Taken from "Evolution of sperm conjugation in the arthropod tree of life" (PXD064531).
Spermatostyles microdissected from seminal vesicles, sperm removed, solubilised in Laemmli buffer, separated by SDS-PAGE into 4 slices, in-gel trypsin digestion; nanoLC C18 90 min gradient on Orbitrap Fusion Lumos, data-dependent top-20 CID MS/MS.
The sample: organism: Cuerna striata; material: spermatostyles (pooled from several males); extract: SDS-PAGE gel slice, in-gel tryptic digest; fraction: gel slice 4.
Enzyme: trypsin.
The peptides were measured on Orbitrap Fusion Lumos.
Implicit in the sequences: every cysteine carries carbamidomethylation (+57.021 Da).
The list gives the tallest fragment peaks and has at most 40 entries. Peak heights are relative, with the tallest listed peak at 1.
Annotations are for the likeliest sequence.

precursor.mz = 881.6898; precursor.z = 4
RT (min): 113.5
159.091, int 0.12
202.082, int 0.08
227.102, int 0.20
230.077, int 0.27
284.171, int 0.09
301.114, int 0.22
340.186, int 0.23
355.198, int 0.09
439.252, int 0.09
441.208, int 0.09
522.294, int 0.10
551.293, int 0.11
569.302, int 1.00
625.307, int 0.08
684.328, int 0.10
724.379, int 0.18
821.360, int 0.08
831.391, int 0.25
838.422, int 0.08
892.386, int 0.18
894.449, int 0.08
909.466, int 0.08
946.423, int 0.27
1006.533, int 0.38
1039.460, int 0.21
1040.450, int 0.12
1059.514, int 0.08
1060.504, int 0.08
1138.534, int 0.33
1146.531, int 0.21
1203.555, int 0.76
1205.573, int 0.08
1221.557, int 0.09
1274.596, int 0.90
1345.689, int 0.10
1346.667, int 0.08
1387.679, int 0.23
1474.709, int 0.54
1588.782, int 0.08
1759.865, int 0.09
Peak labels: y2 +HK at 284.171, y5 +PTS at 569.302, y6 +D at 684.328, y7 +F at 831.391, y8 +D at 946.423, y9 +L at 1059.514, y10 +S at 1146.531, y11 +G at 1203.555, y12 +A at 1274.596, y13 +I at 1387.679, y14 +S at 1474.709, y17 +TAL at 1759.865, b2 +ND at 230.077, b3 +A at 301.114, b8 at 821.360, b9 +A at 892.386, b10 +F at 1039.460, b11 +V at 1138.534, y5-H2O at 551.293, b12-H2O at 1221.557, b21-NH3++ at 1060.504, a2 at 202.082, internal PE at 227.102, internal PEL at 340.186, internal PELV at 439.252, internal PATHAF at 625.307
Ranked matches:
1) NDANPATHAFVTSPELVTALSIAGSLDFDPTSHK [99%]
Calculated monoisotopic mass: 3522.7267 Da
Mass error: +1.0 ppm
Bond coverage: 18 of 33
From protein: aconitate hydratase (g.37025, A0A1B6G2I2)
Measured neutral mass: 3522.730 Da